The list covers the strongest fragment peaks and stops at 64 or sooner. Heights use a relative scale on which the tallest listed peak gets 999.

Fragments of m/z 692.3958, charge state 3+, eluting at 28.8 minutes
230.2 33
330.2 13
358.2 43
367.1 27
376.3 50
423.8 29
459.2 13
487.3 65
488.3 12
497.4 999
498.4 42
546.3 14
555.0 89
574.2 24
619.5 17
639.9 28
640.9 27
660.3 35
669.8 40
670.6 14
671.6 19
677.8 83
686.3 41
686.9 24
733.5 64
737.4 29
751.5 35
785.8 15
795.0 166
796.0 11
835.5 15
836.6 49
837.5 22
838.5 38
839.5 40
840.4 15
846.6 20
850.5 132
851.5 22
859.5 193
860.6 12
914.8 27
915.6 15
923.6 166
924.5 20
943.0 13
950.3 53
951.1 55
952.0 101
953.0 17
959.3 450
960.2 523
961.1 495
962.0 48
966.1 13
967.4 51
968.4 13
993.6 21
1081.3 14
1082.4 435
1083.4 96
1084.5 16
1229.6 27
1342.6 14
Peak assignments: y4++ 497.4, b7 1082.4, y10++ 859.5, y9++ 795.0, b10++ 850.5, b7 isotope 1083.4, y5++ 555.0, b2 487.3, y2 733.5, b6 967.4, y1 376.3, y7++ 669.8, b5 838.5, y8++ 751.5, b4 737.4, y3++ 423.8, b8 1229.6, b3 574.2, y4 993.6, b9 1342.6, b6 isotope 968.4, b2 isotope 488.3
Proposed peptides:
#1 [TMT6plex]-QESYTEDFIK[TMT6plex]K[TMT6plex] | very strong
Mods: a TMT 6/10/11-plex tag on the N-terminus, a TMT 6/10/11-plex tag on K10 and a TMT 6/10/11-plex tag on K11 | Mass error: +4.8 ppm | Cleavages seen: 10 of 10 | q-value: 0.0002 | Source protein: Small ribosomal subunit protein uS9m (Mrps9, Q9D7N3) | Residues whose order the peaks leave open: none

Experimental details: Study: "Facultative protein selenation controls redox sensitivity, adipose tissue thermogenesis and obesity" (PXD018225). The biological source of the sample is Mus musculus. Digested with trypsin. Mass spectrometer: LTQ Orbitrap Velos. Fragmentation method: CID. Fragment masses are of low resolution, good to about 0.5 m/z.